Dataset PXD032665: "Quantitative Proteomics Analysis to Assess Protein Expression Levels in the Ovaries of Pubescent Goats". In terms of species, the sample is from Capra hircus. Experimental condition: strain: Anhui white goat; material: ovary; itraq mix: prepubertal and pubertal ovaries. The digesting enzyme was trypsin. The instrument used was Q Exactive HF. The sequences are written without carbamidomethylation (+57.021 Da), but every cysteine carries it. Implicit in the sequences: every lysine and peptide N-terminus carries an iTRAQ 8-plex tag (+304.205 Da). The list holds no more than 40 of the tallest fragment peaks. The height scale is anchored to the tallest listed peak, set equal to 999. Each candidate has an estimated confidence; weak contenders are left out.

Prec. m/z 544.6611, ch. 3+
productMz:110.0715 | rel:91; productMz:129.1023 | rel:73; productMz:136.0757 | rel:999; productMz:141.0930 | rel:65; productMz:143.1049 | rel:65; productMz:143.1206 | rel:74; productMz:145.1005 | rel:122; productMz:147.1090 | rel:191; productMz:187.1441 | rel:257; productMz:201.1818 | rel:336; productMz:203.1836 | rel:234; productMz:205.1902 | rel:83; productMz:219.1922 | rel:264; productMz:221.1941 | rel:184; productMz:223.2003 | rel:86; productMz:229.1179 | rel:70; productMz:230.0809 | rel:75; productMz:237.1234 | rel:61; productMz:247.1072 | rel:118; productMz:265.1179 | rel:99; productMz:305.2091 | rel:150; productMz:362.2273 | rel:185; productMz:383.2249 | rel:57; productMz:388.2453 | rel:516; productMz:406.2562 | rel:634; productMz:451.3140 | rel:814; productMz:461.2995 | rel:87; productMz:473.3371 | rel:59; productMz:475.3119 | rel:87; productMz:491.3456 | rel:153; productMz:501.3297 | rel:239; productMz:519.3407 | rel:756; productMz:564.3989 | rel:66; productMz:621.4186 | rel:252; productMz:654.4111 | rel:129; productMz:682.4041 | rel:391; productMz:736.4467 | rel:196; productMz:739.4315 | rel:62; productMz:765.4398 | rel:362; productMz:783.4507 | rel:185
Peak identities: 451.3140 (y1 +K) | 564.3989 (y2 +L) | 621.4186 (y3 +G) | 736.4467 (y4 +D) | 406.2562 (b1 +T) | 519.3407 (b2 +I) | 682.4041 (b3 +Y) | 783.4507 (b4 +T) | 501.3297 (b2-H2O) | 765.4398 (b4-H2O) | 491.3456 (a2) | 654.4111 (a3) | 229.1179 (int. ID) | 237.1234 (int. YT-CO) | 247.1072 (int. YT-H2O) | 265.1179 (int. YT) | 136.0757 (imm(Y)) | 305.2091 (tag ion)
Likeliest peptide: TIYTIDGLK
Estimated confidence: very high
Also possible: n/a
Modifications: only the fixed ones
Calculated mass: 1630.9755 Da
Error: -8.6 ppm
Matched intensity: 64%
Bonds covered: 8 of 8
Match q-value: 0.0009
Measured neutral mass: 1630.961 Da